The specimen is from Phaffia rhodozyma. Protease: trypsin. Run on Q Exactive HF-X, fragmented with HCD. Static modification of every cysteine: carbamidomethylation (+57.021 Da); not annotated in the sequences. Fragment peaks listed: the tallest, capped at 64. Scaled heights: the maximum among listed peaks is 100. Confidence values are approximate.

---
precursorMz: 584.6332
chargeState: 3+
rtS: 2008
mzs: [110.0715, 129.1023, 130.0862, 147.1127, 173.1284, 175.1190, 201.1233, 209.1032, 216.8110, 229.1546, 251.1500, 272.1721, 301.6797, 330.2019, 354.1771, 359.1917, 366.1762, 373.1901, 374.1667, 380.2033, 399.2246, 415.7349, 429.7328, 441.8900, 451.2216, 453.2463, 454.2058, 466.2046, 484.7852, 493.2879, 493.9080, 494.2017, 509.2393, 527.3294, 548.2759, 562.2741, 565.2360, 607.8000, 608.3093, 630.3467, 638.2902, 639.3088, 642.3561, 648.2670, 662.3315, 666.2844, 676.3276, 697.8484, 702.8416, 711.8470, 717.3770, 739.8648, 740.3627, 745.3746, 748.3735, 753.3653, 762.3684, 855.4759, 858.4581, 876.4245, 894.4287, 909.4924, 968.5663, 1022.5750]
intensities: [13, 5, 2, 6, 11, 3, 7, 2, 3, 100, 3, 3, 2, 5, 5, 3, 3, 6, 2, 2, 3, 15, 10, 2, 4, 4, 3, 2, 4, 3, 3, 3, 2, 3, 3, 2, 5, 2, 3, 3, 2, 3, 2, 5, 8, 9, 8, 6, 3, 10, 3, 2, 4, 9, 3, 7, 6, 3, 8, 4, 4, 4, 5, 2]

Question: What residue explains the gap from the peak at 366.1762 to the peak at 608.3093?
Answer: The spacing comes out at 242.1331. That corresponds to lysine (K) with a diglycine remnant of ubiquitin, residue mass 242.1379.

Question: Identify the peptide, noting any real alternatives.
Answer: IDHK[+114.0429]HLPDSGHATPL, probability 99%

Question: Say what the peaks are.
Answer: 229.15 = y2+, 330.20 = y3+, 894.43 = y9+, 366.18 = b3+, 608.31 = b4+, 745.37 = b5+, 373.19 = b5++, 858.46 = b6+, 429.73 = b6++, 607.80 = b10++, 676.33 = b11++, 711.85 = b12++, 762.37 = b13++, 876.42 = y9-H2O+, 702.84 = b12-H2O++, 753.37 = b13-H2O++, 201.12 = a2+, 717.38 = a5+, 209.10 = internal HA, 251.15 = internal HL, 380.20 = internal HK[+114.0429], 493.29 = internal K[+114.0429]HL, 494.20 = internal PDSGH, 565.24 = internal PDSGHA, 630.35 = internal HK[+114.0429]HL, 110.07 = immonium H

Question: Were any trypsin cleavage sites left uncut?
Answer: The peptide contains none.